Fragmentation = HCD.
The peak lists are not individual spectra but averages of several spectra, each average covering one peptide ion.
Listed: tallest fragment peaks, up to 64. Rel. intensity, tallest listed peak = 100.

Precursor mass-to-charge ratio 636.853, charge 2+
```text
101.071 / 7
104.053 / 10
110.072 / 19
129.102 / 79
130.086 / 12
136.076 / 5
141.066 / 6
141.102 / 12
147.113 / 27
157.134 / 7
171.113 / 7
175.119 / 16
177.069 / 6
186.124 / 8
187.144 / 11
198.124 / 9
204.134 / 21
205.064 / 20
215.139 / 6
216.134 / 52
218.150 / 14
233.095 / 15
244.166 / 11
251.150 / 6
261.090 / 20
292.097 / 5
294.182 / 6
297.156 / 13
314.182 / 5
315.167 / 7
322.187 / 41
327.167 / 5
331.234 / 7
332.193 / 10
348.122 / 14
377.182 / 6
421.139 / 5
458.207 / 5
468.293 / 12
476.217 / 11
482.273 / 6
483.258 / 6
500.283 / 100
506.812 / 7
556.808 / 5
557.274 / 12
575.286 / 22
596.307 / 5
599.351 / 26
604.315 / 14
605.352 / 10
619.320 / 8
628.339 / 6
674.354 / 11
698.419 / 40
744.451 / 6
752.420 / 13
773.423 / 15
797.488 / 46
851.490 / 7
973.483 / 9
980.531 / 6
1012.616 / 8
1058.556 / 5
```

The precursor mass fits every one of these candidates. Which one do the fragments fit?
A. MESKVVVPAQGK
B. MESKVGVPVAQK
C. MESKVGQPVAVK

A

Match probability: 0.99
What each peak is: y5 at 500.283, y1-H2O at 129.102, int(SK) at 216.134, y8 at 797.488, y7 at 698.419, y1 at 147.113, y6 at 599.351, b5 at 575.286, y2 at 204.134, b2 at 261.090, a2 at 233.095, b7 at 773.423, b3 at 348.122, int(PAQ) at 297.156, b5-H2O at 557.274, y1-NH3 at 130.086, b6 at 674.354, b4 at 476.217, imm M at 104.053, y3 at 332.193, int(SK-H2O) at 198.124, y2-H2O at 186.124, y10 at 1012.616, y3-NH3 at 315.167, y10 2+ at 506.812, imm Q at 101.071, precursor-NH3 2+ at 628.339, y5-NH3 at 483.258, b4-H2O at 458.207, y3-H2O at 314.182